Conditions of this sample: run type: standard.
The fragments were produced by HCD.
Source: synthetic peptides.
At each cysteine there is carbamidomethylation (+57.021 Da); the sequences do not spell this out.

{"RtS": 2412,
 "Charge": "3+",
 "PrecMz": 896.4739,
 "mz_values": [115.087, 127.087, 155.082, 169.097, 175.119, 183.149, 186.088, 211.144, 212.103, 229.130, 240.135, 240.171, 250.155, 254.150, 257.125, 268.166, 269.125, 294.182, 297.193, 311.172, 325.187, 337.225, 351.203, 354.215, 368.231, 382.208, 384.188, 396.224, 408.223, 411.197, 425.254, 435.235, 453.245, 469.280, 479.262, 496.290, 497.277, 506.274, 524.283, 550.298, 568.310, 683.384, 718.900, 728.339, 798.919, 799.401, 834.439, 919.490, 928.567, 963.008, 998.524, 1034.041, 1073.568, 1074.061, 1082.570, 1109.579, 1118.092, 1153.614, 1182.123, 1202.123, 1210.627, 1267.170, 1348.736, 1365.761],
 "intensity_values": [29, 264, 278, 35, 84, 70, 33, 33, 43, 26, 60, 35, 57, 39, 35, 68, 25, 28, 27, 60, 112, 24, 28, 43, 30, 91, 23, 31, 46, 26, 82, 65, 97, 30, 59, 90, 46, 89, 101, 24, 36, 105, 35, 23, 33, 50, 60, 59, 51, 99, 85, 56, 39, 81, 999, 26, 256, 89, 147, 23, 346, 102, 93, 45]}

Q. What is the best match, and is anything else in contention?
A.
1) GPLGGAAPAASGLACAPGGPEAATGALRLR | almost certain, 99%

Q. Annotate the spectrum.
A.
- 1082.57: y23++
- 1210.63: y27++
- 155.08: b2
- 127.09: a2
- 1118.09: y24++
- 1182.12: y26++
- 325.19: b4
- 683.38: y14++
- 1267.17: y28++
- 524.28: b7
- 963.01: y20++
- 453.25: b6
- 1348.74: y14-NH3
- 382.21: b5
- 496.29: a7
- 506.27: b7-H2O
- 1153.61: y25++
- 998.52: y21++
- 175.12: y1
- 425.25: a6
- 1074.06: y23-NH3++
- 183.15: int. PL-CO
- 268.17: b3
- 435.24: b6-H2O
- 834.44: y17++
- 240.14: int. AAP
- 311.17: int. AAPA
- 919.49: y19++
- 250.16: b3-H2O
- 1034.04: y22++
- 928.57: y9
- 1365.76: y14
- 212.10: int. PGG
- 354.22: a5
- 1073.57: b14-H2O
- 240.17: a3
- 169.10: int. AP
- 257.13: int. GGAA
- 718.90: y15++
- 798.92: y16++
- 186.09: int. GGA
- 211.14: int. PL
- 396.22: int. PLGGA
- 297.19: a4
- 1109.58: y24-NH3++
- 1202.12: y27-NH3++
- 384.19: int. PAASG

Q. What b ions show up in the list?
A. b2, b3, b4, b5, b6 and b7.

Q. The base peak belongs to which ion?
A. m/z 1082.570 is assigned as y23++, that is, the last 23 residues (PAASGLACAPGGPEAATGALRLR), charge 2+.